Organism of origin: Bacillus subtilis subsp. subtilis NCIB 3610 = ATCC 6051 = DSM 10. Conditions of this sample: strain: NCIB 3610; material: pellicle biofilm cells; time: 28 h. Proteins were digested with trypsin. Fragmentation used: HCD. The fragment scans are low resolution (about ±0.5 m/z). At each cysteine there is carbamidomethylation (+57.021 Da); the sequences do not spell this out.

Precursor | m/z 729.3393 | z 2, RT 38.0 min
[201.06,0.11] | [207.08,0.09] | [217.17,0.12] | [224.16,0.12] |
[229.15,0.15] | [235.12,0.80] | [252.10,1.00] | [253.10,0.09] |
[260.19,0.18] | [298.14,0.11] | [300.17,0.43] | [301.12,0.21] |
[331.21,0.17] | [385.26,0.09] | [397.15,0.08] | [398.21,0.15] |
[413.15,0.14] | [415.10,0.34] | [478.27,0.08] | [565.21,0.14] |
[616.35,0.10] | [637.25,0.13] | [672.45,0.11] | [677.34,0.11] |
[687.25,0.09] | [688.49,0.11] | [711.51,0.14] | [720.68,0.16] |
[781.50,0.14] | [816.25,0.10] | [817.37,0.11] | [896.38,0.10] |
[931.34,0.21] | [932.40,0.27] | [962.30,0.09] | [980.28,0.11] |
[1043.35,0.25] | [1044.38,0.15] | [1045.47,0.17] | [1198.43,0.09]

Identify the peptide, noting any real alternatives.
NHYFDTDSFALK - confident, 99%

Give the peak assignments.
mz,ion
252.10,b2
235.12,b2-NH3
415.10,b3
1043.35,y9
260.19,y2
331.21,y3
1044.38,y9 isotope
398.21,b3-NH3
565.21,y5
781.50,y7
224.16,a2
677.34,b5
980.28,b8
672.45,y11(2+)
896.38,y8
1198.43,b10
962.30,b8-H2O
397.15,b3-H2O
478.27,y4